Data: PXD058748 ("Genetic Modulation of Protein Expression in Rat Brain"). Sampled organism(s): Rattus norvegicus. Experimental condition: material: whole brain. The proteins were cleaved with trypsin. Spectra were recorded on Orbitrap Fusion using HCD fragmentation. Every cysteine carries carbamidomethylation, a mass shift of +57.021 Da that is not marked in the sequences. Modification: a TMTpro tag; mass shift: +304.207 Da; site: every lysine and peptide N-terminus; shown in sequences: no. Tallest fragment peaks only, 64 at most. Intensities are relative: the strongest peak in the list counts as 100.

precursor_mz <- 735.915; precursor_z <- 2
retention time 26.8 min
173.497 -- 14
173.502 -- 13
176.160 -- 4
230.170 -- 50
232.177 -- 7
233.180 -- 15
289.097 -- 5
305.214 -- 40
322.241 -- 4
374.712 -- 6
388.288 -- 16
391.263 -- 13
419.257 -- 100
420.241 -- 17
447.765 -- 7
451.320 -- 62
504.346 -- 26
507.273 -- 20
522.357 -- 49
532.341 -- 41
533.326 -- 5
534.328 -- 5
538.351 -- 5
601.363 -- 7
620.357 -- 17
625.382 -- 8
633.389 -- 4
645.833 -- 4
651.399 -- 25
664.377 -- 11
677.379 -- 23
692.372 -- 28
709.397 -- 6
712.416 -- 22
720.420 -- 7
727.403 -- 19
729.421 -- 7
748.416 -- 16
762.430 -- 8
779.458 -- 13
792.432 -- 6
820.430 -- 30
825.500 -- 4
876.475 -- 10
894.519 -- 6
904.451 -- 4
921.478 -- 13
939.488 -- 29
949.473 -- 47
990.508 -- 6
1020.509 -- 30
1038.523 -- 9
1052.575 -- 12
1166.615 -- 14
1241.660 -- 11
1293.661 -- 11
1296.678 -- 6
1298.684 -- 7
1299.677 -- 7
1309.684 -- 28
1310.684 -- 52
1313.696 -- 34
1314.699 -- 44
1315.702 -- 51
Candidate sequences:
1. NICQEAK | confident
PTMs: only the fixed ones
Chemical formula: C50[13C]14H109N13[15N]4O19S
Explained intensity: 50%
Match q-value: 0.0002
Neutral mass: 1469.815 Da
Peak labels: 289.10 (CQ internal), 305.21 (tag ion), 391.26 (a1), 419.26 (b1), 451.32 (y1), 504.35 (a2), 522.36 (y2), 532.34 (b2), 633.39 (y3-H2O), 651.40 (y3), 664.38 (a3), 692.37 (b3), 727.40 (precursor-NH3²⁺), 762.43 (y4-NH3), 779.46 (y4), 792.43 (a4), 820.43 (b4), 921.48 (y5-H2O), 939.49 (y5), 949.47 (b5), 1020.51 (b6), 1052.58 (y6)